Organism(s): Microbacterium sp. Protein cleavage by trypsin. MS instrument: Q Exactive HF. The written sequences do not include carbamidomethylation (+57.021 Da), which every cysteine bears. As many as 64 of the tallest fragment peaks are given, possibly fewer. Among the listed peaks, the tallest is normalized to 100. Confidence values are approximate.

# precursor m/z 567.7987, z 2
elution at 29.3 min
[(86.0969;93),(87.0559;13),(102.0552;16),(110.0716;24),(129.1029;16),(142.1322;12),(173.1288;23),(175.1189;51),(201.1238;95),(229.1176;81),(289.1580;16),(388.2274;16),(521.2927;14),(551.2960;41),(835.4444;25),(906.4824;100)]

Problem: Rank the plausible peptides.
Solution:
1. VEAGNLYVNR 99%

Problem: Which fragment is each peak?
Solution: 175.1189 (y1 +R); 289.1580 (y2 +N); 388.2274 (y3 +V); 551.2960 (y4 +Y); 835.4444 (y7 +GNL); 906.4824 (y8 +A); 229.1176 (b2 +VE); 201.1238 (a2); 86.0969 (immonium L/I); 87.0559 (immonium N); 102.0552 (immonium E)

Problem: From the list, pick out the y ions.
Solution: y1, y2, y3, y4, y7 and y8.

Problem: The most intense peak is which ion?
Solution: The ion at m/z 906.4824 is y8, corresponding to the last 8 residues (AGNLYVNR), charge 1+.

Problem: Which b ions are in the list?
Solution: b2.